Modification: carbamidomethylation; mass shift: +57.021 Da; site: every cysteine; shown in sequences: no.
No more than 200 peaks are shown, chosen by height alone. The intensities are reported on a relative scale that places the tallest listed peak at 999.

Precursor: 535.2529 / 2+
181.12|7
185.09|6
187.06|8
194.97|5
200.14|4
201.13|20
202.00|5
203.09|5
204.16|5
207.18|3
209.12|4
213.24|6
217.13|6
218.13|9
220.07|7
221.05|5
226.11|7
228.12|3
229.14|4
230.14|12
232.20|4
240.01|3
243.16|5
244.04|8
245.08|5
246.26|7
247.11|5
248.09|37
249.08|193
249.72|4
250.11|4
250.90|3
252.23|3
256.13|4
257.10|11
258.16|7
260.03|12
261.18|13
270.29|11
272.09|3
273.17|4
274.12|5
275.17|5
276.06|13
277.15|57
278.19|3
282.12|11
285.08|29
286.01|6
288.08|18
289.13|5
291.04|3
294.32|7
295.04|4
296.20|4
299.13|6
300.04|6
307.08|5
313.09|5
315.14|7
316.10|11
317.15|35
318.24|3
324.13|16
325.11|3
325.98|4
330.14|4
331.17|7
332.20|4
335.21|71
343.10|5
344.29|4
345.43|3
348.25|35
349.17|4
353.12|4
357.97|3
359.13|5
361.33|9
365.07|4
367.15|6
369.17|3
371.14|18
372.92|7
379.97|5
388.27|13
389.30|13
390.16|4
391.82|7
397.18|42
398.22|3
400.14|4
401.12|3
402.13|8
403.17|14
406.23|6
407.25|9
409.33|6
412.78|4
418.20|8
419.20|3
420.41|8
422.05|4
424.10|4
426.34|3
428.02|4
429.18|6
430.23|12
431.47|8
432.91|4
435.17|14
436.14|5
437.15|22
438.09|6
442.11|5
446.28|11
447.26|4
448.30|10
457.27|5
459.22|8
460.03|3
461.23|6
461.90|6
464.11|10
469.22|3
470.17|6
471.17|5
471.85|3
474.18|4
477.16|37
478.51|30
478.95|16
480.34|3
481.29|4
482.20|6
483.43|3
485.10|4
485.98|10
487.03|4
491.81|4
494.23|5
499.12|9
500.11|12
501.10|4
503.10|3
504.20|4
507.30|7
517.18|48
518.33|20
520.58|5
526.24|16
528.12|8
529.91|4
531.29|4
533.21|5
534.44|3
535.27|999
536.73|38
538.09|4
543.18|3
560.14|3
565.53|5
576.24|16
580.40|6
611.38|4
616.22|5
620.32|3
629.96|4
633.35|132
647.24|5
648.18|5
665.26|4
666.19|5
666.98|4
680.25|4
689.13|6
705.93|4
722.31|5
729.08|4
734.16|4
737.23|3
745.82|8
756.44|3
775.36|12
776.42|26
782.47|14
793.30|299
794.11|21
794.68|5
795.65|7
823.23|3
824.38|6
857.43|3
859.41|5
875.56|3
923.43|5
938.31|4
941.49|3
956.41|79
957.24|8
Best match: LYCGVESNK (prob. 99%)
Elemental formula: C45H72N12O16S | Calculated monoisotopic mass: 1068.4910 Da | Matched intensity: 31% | Cleavages seen: 7 of 8 | Protein match: Exosome complex component 10 (Exosc10, P56960) | Protein positions: 409-417 | Taxon: Mus musculus | Measured neutral mass: 1068.491 Da | Residues whose order the peaks leave open: N8-K9
Annotation: 249.08 -> a2; 261.18 -> y2; 277.15 -> b2; 317.15 -> y6 2+; 331.17 -> y3-NH3; 348.25 -> y3; 397.18 -> y7 2+; 437.15 -> b3; 438.09 -> b3 13C; 459.22 -> y4-H2O; 460.03 -> y4-H2O 13C; 477.16 -> y4; 576.24 -> y5; 633.35 -> y6; 775.36 -> y7-H2O; 793.30 -> y7; 794.11 -> y7 13C; 956.41 -> y8; 957.24 -> y8 13C

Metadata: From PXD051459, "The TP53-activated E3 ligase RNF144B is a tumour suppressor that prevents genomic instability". Species of origin: Mus musculus. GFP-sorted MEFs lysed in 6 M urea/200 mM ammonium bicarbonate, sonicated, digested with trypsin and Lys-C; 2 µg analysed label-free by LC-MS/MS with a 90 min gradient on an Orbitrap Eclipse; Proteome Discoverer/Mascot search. The sample: material: oncogene-expressing (E1A, HRas G12V) mouse embryonic fibroblasts; genotype: Rnf144b knockdown (shRNA); medium: DMEM with 10% FBS. Digest: trypsin. MS instrument: Orbitrap Eclipse | fragmentation: HCD. Fragment tolerance: 0.5 m/z.